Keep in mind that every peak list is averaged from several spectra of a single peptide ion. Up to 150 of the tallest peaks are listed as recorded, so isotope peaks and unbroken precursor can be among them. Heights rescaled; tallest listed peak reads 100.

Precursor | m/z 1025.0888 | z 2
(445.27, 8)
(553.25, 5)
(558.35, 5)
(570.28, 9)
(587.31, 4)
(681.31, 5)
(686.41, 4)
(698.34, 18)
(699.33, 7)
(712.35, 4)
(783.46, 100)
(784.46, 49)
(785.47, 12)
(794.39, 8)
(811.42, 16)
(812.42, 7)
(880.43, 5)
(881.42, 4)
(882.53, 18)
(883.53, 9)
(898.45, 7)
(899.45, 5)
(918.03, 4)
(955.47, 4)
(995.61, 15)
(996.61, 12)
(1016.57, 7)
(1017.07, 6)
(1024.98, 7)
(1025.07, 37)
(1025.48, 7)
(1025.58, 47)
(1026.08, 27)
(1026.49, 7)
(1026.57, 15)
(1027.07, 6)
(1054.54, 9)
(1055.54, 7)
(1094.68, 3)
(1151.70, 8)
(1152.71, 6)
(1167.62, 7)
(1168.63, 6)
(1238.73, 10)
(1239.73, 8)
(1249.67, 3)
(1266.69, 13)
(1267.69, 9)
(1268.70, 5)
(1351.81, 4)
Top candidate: VDLGNAQLSGVLVPQLGQLK (99%)
Modified residues: none
Elemental formula: C91H157N25O28
Explained intensity: 94%
Bonds covered: 12 of 19
Order not fixed by the main ion series: V1-D2, L3-A6, G17-K20
Fragment matches:
y4 445.27
b6-NH3 553.25
y5 558.35
b6 570.28
b7-NH3 681.31
y6 686.41
b7 698.34
b7 M+1 699.33
y7 783.46
y7 M+1 784.46
y7 M+2 785.47
b8-NH3 794.39
b8 811.42
b8 M+1 812.42
b9-H2O 880.43
b9-NH3 881.42
y8 882.53
y8 M+1 883.53
b9 898.45
b9 M+1 899.45
y18++ 918.03
b10 955.47
y9 995.61
y9 M+1 996.61
parent-NH3++ 1016.57
parent-NH3++ M+1 1017.07
parent++ 1025.07
parent++ M+1 1025.58
parent++ M+2 1026.08
parent++ M+3 1026.57
b11 1054.54
b11 M+1 1055.54
y10 1094.68
y11 1151.70
y11 M+1 1152.71
b12 1167.62
b12 M+1 1168.63
y12 1238.73
y12 M+1 1239.73
b13-NH3 1249.67
b13 1266.69
b13 M+1 1267.69
b13 M+2 1268.70
y13 1351.81

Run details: Species: Zea mays. The fragments were produced by CID.